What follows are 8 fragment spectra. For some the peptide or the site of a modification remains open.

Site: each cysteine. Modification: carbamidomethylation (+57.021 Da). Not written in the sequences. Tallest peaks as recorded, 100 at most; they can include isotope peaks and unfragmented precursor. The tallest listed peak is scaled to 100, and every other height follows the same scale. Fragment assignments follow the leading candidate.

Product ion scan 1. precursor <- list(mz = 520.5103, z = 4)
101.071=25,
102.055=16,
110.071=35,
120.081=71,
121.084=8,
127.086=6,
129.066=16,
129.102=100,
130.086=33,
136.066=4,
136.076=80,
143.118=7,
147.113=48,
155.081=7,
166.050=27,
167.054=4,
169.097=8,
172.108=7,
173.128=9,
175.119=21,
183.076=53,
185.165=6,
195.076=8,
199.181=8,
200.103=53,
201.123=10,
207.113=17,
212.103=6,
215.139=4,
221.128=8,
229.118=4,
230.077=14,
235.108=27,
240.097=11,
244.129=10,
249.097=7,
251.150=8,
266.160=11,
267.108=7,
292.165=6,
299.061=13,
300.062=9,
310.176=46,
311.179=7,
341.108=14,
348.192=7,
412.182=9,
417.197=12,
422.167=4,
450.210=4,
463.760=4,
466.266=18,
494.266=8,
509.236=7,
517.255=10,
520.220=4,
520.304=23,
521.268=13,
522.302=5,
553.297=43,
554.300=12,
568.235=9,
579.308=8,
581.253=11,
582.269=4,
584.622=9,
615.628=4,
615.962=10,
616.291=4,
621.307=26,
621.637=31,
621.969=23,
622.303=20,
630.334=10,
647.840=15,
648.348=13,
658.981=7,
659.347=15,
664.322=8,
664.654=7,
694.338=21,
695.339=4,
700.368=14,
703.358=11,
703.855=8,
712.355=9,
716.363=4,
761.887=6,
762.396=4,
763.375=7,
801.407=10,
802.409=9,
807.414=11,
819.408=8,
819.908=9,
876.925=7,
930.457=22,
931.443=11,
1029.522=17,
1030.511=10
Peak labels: 147.113 y1; 310.176 y2; 466.266 y4; 553.297 y5; 700.368 y6; 801.407 y7; 930.457 y8; 1029.522 y9; 579.308 y10^2; 647.840 y11^2; 712.355 y12^2; 761.887 y13^2; 819.408 y14^2; 584.622 y15^3; 200.103 b2; 129.102 y1-H2O; 130.086 y1-NH3; 292.165 y2-H2O; 703.358 y12-H2O^2; 931.443 y16-H2O^2; 183.076 b2-NH3; 876.925 b16-NH3^2; 172.108 a2; 201.123 VE-CO internal; 207.113 FS-CO internal; 229.118 VE internal; 230.077 NN(deam) internal; 235.108 FS internal; 244.129 SGV internal; 249.097 EH-H2O internal; 266.160 HK internal; 267.108 EH internal; 101.071 imm Q; 102.055 imm E; 110.071 imm H; 120.081 imm F; 136.076 imm Y; 121.084 imm F M+1; 311.179 y2 M+1; 554.300 y5 M+1; 703.855 y12-H2O^2 M+1; 802.409 y7 M+1; 819.908 y14^2 M+1
Proposed peptide: AQQNN(deam)VEHKVETFSGVYK
Confidence: more likely than not
Alternative assignments: AQQN(deam)NVEHKVETFSGVYK (less likely); AQQ(deam)NNVEHKVETFSGVYK (less likely)
Too few site-determining ions to place the modification firmly.

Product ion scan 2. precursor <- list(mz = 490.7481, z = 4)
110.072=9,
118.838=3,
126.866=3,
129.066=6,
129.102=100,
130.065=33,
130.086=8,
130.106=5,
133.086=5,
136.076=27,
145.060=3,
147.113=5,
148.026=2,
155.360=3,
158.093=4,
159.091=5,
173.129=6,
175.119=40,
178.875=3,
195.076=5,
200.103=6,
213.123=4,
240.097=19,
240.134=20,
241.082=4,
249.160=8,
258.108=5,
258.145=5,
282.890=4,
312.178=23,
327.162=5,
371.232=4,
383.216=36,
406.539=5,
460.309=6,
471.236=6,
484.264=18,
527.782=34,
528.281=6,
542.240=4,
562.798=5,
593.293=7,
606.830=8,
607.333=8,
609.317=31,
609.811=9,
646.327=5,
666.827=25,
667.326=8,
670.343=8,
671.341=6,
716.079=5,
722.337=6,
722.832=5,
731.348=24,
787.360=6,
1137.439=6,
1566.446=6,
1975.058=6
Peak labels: 175.119 y1; 312.178 y2; 383.216 y3; 484.264 y4; 670.343 y5; 471.236 y7^2; 527.782 y8^2; 609.317 y9^2; 666.827 y10^2; 731.348 y11^2; 371.232 b3; 158.093 y1-NH3; 327.162 y5-NH3^2; 722.337 y11-H2O^2; 240.097 EQ-H2O internal; 240.134 KE-H2O internal; 258.108 EQ internal; 258.145 KE internal; 110.072 imm H; 136.076 imm Y; 159.091 imm W; 528.281 y8^2 M+1; 667.326 y10^2 M+1; 671.341 y5 M+1; 722.832 y11-H2O^2 M+1
Proposed peptide: IKEQEDYIRDWTAHR
Confidence: almost certain
Alternative assignments: none in contention

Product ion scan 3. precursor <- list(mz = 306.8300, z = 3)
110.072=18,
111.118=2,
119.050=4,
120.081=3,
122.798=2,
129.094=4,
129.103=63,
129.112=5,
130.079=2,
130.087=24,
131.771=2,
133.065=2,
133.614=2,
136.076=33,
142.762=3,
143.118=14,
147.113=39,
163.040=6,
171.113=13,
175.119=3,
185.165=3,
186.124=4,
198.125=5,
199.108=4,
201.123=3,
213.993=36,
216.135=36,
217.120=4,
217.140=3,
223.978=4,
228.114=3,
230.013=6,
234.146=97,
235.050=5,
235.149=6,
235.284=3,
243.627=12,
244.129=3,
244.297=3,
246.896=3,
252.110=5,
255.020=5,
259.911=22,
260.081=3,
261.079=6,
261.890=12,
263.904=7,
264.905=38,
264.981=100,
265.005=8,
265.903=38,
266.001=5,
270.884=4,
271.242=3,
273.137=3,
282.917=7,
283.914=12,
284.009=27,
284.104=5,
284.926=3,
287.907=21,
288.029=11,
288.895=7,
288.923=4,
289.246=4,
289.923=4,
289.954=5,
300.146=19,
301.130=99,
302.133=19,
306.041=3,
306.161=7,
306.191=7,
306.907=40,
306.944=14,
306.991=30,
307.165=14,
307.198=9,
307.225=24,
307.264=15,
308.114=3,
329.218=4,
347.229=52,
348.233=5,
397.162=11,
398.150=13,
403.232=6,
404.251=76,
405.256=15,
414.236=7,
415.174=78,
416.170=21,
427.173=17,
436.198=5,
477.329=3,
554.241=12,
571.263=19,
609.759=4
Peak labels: 147.113 y1; 234.146 y2; 347.229 y3; 404.251 y4; 301.130 b2; 415.174 b3; 571.263 b5; 129.103 y1-H2O; 130.087 y1-NH3; 216.135 y2-H2O; 217.120 y2-NH3; 329.218 y3-H2O; 397.162 b3-H2O; 398.150 b3-NH3; 554.241 b5-NH3; 273.137 a2; 143.118 GL-CO internal; 171.113 GL internal; 201.123 LS internal; 252.110 HN internal; 110.072 imm H; 136.076 imm Y; 217.140 y2-H2O M+1; 235.149 y2 M+1; 302.133 b2 M+1; 348.233 y3 M+1; 405.256 y4 M+1
Proposed peptide: YHNVGLSK via the M+1 peak
Confidence: highly likely
Alternative assignments: none in contention

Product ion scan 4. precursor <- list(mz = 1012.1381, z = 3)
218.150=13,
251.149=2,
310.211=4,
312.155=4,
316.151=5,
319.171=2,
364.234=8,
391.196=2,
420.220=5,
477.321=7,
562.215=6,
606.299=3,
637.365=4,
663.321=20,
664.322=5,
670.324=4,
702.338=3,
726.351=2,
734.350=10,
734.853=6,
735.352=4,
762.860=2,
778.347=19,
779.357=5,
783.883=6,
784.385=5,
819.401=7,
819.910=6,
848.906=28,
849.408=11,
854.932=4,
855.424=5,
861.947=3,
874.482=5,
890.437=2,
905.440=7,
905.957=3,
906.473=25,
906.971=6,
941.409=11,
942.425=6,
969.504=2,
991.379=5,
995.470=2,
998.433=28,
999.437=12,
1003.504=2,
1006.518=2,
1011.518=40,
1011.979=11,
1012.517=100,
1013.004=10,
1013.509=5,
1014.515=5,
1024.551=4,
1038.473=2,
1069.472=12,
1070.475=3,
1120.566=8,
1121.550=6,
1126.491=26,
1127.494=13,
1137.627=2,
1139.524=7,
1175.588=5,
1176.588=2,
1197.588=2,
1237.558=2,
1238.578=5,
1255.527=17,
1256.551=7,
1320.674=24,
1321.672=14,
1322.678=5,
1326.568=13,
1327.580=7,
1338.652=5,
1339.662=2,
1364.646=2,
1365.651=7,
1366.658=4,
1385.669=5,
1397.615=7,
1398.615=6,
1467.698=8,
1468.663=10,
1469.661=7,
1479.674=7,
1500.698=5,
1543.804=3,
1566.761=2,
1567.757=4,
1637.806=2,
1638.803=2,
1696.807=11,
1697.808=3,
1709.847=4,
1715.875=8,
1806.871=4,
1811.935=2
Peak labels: 319.171 y3; 420.220 y4; 606.299 y5; 663.321 y6; 778.347 y7; 941.409 y8; 998.433 y9; 1069.472 y10; 1126.491 y11; 1255.527 y12; 1326.568 y13; 1397.615 y14; 1468.663 y15; 251.149 b2; 364.234 b3; 477.321 b4; 1175.588 b11; 1338.652 b12; 1467.698 b13; 734.350 b13^2; 1566.761 b14; 783.883 b14^2; 1637.806 b15; 819.401 b15^2; 854.932 b16^2; 890.437 b17^2; 562.215 PDGYE internal; 664.322 y6 M+1; 734.853 b13^2 M+1; 735.352 b13^2 M+2; 779.357 y7 M+1; 784.385 b14^2 M+1; 819.910 b15^2 M+1; 999.437 y9 M+1; 1070.475 y10 M+1; 1127.494 y11 M+1; 1176.588 b11 M+1; 1327.580 y13 M+1; 1339.662 b12 M+1; 1398.615 y14 M+1; 1469.661 y15 M+1; 1638.803 b15 M+1
Proposed peptide: IHLLPSMNPDGYEVAAAEGAGYN(deam)GWTSGR
Confidence: almost certain
Alternative assignments: none in contention

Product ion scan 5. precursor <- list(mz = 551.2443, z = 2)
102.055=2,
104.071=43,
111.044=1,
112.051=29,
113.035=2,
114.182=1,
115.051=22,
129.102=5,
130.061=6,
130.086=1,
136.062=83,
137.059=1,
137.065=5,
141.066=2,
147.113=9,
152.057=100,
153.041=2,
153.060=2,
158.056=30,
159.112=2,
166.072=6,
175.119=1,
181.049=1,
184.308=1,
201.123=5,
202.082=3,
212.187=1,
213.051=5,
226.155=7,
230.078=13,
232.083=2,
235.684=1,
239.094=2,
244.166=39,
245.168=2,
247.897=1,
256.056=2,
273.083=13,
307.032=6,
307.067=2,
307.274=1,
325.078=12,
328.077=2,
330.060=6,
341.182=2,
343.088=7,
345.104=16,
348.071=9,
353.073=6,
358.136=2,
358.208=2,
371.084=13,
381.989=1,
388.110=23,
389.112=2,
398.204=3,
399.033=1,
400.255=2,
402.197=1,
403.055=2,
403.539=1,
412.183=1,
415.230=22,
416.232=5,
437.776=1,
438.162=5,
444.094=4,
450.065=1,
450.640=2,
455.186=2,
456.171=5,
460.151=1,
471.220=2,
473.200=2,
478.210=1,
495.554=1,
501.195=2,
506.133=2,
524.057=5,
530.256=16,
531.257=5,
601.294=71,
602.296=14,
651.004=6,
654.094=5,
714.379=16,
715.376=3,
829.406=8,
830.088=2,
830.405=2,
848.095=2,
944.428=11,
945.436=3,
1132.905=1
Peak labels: 147.113 y1; 244.166 y2; 358.208 y3; 415.230 y4; 530.256 y5; 601.294 y6; 714.379 y7; 829.406 y8; 944.428 y9; 158.056 b1; 273.083 b2; 388.110 b3; 501.195 b4; 129.102 y1-H2O; 130.086 y1-NH3; 226.155 y2-H2O; 341.182 y3-NH3; 398.204 y4-NH3; 256.056 b2-NH3; 371.084 b3-NH3; 130.061 a1; 473.200 a4; 358.136 ADGN internal; 245.168 y2 M+1; 389.112 b3 M+1; 416.232 y4 M+1; 531.257 y5 M+1; 602.296 y6 M+1; 715.376 y7 M+1; 830.405 y8 M+1; 945.436 y9 M+1
Proposed peptide: (carb)-NDDIADGNPK
Confidence: almost certain
Alternative assignments: none in contention

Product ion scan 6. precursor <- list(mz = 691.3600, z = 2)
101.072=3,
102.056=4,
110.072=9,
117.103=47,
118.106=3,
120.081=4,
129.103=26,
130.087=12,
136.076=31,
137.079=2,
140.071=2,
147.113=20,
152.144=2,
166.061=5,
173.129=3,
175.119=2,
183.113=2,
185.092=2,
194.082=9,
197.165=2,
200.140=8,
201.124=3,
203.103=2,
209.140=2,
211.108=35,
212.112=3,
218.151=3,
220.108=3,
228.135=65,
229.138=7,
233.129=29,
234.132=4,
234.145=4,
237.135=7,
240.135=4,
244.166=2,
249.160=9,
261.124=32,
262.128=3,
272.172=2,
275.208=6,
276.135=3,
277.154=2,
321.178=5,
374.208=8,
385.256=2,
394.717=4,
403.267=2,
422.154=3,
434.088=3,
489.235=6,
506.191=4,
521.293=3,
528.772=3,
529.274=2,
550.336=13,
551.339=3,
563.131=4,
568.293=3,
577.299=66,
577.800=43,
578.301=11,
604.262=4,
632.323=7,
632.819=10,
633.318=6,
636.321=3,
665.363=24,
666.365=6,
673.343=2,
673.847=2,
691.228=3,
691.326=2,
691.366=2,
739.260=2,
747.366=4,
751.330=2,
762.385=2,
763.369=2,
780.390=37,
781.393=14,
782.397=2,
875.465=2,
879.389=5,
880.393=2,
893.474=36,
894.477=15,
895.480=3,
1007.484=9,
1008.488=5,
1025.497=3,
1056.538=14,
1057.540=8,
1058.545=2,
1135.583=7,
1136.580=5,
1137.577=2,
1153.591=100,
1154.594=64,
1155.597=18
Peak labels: 147.113 y1; 275.208 y2; 403.267 y3; 550.336 y4; 665.363 y5; 780.390 y6; 893.474 y7; 1056.538 y8; 528.772 y8^2; 1153.591 y9; 577.299 y9^2; 228.135 b2; 129.103 y1-H2O; 130.087 y1-NH3; 385.256 y3-H2O; 762.385 y6-H2O; 763.369 y6-NH3; 875.465 y7-H2O; 1135.583 y9-H2O; 568.293 y9-H2O^2; 632.323 y10-H2O^2; 632.819 y10-NH3^2; 211.108 b2-NH3; 200.140 a2; 233.129 PY-CO internal; 249.160 YL-CO internal; 261.124 PY internal; 276.135 FQ internal; 277.154 YL internal; 374.208 PYL internal; 489.235 PYLD internal; 506.191 DDFQ internal; 604.262 PYLDD internal; 751.330 PYLDDF internal; 101.072 imm Q; 120.081 imm F; 136.076 imm Y; 137.079 imm Y M+1; 212.112 b2-NH3 M+1; 229.138 b2 M+1; 234.132 PY-CO internal M+1; 262.128 PY internal M+1; 529.274 y8^2 M+1; 551.339 y4 M+1; 577.800 y9^2 M+1; 578.301 y9^2 M+2; 633.318 y10-NH3^2 M+1; 666.365 y5 M+1; 781.393 y6 M+1; 782.397 y6 M+2; 894.477 y7 M+1; 895.480 y7 M+2; 1057.540 y8 M+1; 1058.545 y8 M+2; 1136.580 y9-H2O M+1; 1137.577 y9-H2O M+2; 1154.594 y9 M+1; 1155.597 y9 M+2
Proposed peptide: VQPYLDDFQKK via the M+1 peak
Confidence: highly likely
Alternative assignments: none in contention

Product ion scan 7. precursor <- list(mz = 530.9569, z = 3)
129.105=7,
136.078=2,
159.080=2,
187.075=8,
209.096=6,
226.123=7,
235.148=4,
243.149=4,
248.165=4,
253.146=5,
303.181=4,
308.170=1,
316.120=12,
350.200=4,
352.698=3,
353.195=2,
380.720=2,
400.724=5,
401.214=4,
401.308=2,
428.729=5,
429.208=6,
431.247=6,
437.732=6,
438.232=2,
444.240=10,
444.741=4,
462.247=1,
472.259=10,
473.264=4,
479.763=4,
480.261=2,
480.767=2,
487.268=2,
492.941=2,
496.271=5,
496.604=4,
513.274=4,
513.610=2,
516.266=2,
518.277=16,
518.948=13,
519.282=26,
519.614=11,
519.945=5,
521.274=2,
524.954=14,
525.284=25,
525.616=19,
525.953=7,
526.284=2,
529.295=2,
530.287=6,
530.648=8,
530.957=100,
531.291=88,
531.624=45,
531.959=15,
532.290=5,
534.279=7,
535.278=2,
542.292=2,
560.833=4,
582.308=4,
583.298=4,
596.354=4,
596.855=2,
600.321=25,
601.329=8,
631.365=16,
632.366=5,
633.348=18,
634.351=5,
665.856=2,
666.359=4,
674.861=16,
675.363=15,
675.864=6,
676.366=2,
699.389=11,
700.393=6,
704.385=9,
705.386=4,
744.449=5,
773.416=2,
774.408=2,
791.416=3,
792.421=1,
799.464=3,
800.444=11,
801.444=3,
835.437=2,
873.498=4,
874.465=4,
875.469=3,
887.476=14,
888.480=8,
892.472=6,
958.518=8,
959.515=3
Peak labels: 248.165 y2; 472.259 y4; 431.247 y12^3; 243.149 b2; 534.279 b5; 704.385 b7; 352.698 b7^2; 791.416 b8; 892.472 b9; 496.271 b10^2; 129.105 y1-H2O; 666.359 y13-NH3^2; 226.123 b2-NH3; 516.266 b5-H2O; 773.416 b8-H2O; 874.465 b9-H2O; 437.732 b9-H2O^2; 487.268 b10-H2O^2; 524.954 precursor-H2O^3; 525.284 precursor-NH3^3; 353.195 KSH internal; 438.232 b9-H2O^2 M+1; 473.264 y4 M+1; 525.616 precursor-NH3^3 M+1; 525.953 precursor-NH3^3 M+2; 526.284 precursor-NH3^3 M+3; 535.278 b5 M+1; 705.386 b7 M+1; 792.421 b8 M+1; 875.469 b9-H2O M+1
Proposed peptide: KNGFSLGSTVKSHTK
Confidence: more likely than not
Alternative assignments: NKGFSLGSTVKSHTK (less likely)
Different peptides fit this precursor.

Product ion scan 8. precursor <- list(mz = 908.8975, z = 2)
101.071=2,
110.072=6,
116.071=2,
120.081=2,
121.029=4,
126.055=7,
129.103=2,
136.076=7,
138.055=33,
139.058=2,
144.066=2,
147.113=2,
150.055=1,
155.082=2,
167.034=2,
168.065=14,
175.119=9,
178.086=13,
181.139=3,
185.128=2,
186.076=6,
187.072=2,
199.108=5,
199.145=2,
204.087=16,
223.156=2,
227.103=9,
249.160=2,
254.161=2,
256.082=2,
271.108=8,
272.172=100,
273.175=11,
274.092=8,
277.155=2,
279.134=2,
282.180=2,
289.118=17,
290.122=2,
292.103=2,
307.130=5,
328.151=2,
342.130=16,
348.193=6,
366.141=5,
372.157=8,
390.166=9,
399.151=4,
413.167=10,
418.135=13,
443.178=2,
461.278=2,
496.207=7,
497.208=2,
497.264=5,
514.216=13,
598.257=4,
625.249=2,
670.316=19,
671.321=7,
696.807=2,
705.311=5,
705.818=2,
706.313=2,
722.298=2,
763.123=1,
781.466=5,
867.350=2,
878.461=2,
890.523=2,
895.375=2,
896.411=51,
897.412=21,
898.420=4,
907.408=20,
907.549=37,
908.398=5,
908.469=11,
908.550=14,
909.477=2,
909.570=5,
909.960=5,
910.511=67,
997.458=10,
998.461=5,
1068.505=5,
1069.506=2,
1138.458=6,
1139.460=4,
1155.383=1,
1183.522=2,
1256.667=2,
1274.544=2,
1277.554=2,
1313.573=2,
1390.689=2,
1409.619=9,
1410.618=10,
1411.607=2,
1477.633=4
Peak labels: 175.119 y1; 272.172 y2; 670.316 y6; 896.411 y8; 997.458 y9; 1068.505 y10; 1183.522 y11; 1409.619 y13; 705.311 y13^2; 307.130 b2; 254.161 y2-H2O; 289.118 b2-H2O; 390.166 b3-H2O; 178.086 a1; 279.134 a2; 155.082 PG internal; 187.072 DA internal; 199.108 TP internal; 227.103 PE internal; 328.151 TPE internal; 342.130 PED internal; 399.151 PGED internal; 413.167 PEDA internal; 443.178 TPED internal; 496.207 PGEDP internal; 514.216 PEDAT internal; 625.249 PEPGED internal; 136.076 imm Y; 273.175 y2 M+1; 290.122 b2-H2O M+1; 497.208 PGEDP internal M+1; 671.321 y6 M+1; 705.818 y13^2 M+1; 897.412 y8 M+1; 898.420 y8 M+2; 998.461 y9 M+1; 1069.506 y10 M+1; 1410.618 y13 M+1
Proposed peptide: (ac)-YTTPEDATPEPGEDPR
Confidence: almost certain
Alternative assignments: none in contention

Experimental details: The sample under study is from Homo sapiens. Protease for the digest: trypsin. Fragmentation | HCD.